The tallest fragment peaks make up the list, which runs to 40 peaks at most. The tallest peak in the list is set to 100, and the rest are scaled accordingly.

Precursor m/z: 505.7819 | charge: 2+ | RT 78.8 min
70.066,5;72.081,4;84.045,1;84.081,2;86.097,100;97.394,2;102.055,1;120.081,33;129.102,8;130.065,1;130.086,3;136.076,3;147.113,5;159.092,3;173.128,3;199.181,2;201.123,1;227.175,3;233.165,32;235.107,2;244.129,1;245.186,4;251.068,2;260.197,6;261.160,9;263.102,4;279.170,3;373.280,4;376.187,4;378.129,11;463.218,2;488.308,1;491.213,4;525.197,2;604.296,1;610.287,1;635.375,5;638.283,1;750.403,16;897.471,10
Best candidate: IFDFDLLK 99%
Modifications: none
Elemental formula: C50H75N9O13
Intensity explained: 88%
Backbone bonds with an ion: 7 of 7
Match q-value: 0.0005
Protein: phosphoglucomutase (alpha-D-glucose-1,6-bisphosphate-dependent) (PLOB_00037735, A0ABN8P624)
Termini: one end was not made by the enzyme
Residues the ladder does not order: none
Ions assigned: {"86.10": "imm(L/I)", "120.08": "imm(F)", "233.17": "a2", "750.40": "y6", "378.13": "internal-DFD", "897.47": "y7", "261.16": "b2", "129.10": "y1-H2O", "260.20": "y2", "635.38": "y5", "147.11": "y1", "373.28": "y3", "263.10": "internal-FD", "491.21": "internal-DFDL", "376.19": "b3", "227.18": "internal-LL", "130.09": "y1-NH3", "84.08": "imm(K-NH3)", "235.11": "internal-FD-CO", "525.20": "internal-FDFD", "199.18": "internal-LL-CO", "638.28": "b5", "488.31": "y4", "610.29": "a5"}

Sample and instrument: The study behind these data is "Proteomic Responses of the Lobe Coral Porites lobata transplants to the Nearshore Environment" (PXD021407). Sample organism: Porites lobata. Reciprocal transplant experiment with lobe coral colonies from a polluted nearshore site and a less polluted offshore site, testing whether the populations are locally adapted. Fragments of three colonies per population were back- or cross-transplanted for 30 days (4 origin-by-site treatments) and the coral host proteome was compared. Sample details: material: coral fragment; extract: host S9 post-mitochondrial protein fraction, tryptic digest. The peptides result from digestion with trypsin. Precursors were fragmented using HCD; instrument: Q Exactive.